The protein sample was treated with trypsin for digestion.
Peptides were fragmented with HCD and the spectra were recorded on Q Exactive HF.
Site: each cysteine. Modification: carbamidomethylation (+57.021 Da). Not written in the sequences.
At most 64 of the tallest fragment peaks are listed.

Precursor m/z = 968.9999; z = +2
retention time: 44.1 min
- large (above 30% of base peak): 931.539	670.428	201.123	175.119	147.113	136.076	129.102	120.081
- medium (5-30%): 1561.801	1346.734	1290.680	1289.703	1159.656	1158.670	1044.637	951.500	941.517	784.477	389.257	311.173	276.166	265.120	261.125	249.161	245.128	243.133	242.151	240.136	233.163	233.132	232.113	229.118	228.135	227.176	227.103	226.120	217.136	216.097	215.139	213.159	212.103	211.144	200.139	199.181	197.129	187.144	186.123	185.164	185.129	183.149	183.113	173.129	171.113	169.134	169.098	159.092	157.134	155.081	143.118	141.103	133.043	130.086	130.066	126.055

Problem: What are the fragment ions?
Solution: 175.119 is y(1) +R, 276.166 is y(2) +T, 389.257 is y(3) +I, 670.428 is y(6) +PAL, 784.477 is y(7) +N, 931.539 is y(8) +F, 1044.637 is y(9) +I, 1158.670 is y(10) +N, 1289.703 is y(11) +M, 1346.734 is y(12) +G, 1561.801 is y(15) +GGT, 229.118 is b(2) +EV, 201.123 is a(2), 216.097 is GGT internal, 120.081 is F immonium

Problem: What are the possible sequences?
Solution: EVFGGTGMNIFNPALITR - 99%